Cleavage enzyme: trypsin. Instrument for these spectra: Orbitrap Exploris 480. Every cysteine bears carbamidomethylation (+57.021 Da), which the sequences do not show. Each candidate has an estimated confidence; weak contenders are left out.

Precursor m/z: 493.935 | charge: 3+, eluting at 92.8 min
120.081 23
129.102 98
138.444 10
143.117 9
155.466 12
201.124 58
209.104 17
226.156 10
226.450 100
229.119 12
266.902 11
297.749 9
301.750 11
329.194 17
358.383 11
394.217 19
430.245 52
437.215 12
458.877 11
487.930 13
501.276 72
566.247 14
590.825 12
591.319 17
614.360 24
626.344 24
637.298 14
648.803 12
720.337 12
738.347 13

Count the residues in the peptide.
The peptide has 14 residues.

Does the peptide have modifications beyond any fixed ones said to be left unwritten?
None to report.

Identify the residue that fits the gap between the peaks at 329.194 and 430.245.
It works out to 101.051, which fits threonine (T) (residue mass 101.048).

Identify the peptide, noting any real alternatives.
DLAHEATKLATGPR
Estimated probability: 0.99

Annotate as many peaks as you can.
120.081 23 none
129.102 98 none
138.444 10 none
143.117 9 none
155.466 12 none
201.124 58 a2+
209.104 17 int(AH)
226.156 10 none
226.450 100 none
229.119 12 b2+
266.902 11 none
297.749 9 none
301.750 11 none
329.194 17 y3+
358.383 11 none
394.217 19 y11+++
430.245 52 y4+
437.215 12 b4+
458.877 11 none
487.930 13 p-H2O+++
501.276 72 y5+
566.247 14 b5+
590.825 12 y11++
591.319 17 none
614.360 24 y6+
626.344 24 y12++
637.298 14 b6+
648.803 12 none
720.337 12 b7-H2O+
738.347 13 b7+